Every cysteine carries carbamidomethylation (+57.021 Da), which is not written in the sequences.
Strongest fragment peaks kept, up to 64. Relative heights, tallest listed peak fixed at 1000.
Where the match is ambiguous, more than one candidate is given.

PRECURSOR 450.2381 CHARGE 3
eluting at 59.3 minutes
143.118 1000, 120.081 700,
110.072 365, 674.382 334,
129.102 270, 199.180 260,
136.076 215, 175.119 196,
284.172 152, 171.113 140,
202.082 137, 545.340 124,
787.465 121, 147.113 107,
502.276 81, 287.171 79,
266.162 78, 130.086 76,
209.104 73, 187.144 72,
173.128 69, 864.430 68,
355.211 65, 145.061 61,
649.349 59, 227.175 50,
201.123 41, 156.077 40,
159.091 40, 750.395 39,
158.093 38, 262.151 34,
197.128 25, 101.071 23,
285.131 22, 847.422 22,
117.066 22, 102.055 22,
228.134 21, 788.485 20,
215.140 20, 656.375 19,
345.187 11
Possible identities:
- GLSGGINTFFAHK (99%)
Elemental formula: C62H93N17O17 | Calculated monoisotopic mass: 1347.6935 Da | Error: -0.8 ppm | Bond coverage: 8 of 12 | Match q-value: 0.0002 | Precursor neutral mass: 1347.692 Da | Order taken from the database: G1-L2, S3-I6
Matched peaks:
ion	m/z
y(1)+ +K	147.113
y(2)+ +H	284.172
y(3)+ +A	355.211
y(4)+ +F	502.276
y(5)+ +F	649.349
y(6)+ +T	750.395
y(7)+ +N	864.430
b(2)+ +GL	171.113
b(9)+	847.422
y(1)-H2O+	129.102
y(1)-NH3+	130.086
y(2)-H2O+	266.162
a(2)+	143.118
internal-SG-CO	117.066
internal-SG	145.061
internal-LS-CO	173.128
internal-LS	201.123
internal-SGG	202.082
internal-AH	209.104
internal-IN	228.134
Imm-H	110.072
Imm-F	120.081

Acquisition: Species: Arabidopsis thaliana. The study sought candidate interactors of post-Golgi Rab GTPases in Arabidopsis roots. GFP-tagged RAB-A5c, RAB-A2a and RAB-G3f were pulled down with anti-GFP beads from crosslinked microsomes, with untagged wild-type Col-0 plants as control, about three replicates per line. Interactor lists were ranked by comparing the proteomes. Conditions of this sample: strain: Col-0; material: roots; treatment: naphthyl acetic acid; dose: 5 µM; time: 3 days after treatment (17 days growth); medium: 0.3x Murashige and Skoog, 1% sucrose, liquid; extract: anti-GFP co-immunoprecipitation of crosslinked microsomes. Proteins were proteolysed with trypsin. Acquired on Q Exactive.